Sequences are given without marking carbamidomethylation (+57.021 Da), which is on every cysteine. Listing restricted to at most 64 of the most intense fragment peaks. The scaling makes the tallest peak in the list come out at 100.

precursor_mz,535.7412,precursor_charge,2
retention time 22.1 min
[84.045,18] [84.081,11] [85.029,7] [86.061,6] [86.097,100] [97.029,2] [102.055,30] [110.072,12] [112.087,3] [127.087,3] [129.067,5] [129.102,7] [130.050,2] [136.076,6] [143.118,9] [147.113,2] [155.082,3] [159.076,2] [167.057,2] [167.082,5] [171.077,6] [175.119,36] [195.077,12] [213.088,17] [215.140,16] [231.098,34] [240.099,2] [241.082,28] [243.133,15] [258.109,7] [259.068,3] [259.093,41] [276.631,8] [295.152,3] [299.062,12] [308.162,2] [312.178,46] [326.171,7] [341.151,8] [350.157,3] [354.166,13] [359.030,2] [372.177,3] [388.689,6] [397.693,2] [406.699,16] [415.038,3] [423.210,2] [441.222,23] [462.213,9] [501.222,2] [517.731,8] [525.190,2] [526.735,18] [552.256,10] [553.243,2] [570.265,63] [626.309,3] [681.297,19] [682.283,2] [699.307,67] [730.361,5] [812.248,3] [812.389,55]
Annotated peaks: immonium E-H2O 84.05 | immonium L/I 86.10 | a1 102.06 | immonium H 110.07 | immonium R-NH3 112.09 | y1 175.12 | internal EL-CO 215.14 | a2 231.10 | b2-H2O 241.08 | internal EL 243.13 | b2 259.09 | y4-H2O++ 276.63 | y2-NH3 295.15 | y2 312.18 | y5-H2O++ 341.15 | y5++ 350.16 | b3-H2O 354.17 | b3 372.18 | y6-H2O++ 397.69 | y6++ 406.70 | y3-H2O 423.21 | y3 441.22 | y7-H2O++ 462.21 | b4 501.22 | prec-H2O++ 526.74 | y4-H2O 552.26 | y4-NH3 553.24 | y4 570.27 | y5-H2O 681.30 | y5-NH3 682.28 | y5 699.31 | y6 812.39
Peptide call: EELEEEHR
Confidence: 99%
Next best: none in contention
Error: +0.2 ppm
Share of listed intensity explained: 80%
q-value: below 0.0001
Protein's organism: Mus musculus
Measured neutral mass: 1069.468 Da
Order not fixed by the main ion series: none

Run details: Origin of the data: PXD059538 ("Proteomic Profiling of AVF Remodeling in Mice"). Source species: Mus musculus. Digest: trypsin. The peptides were measured on Q Exactive HF.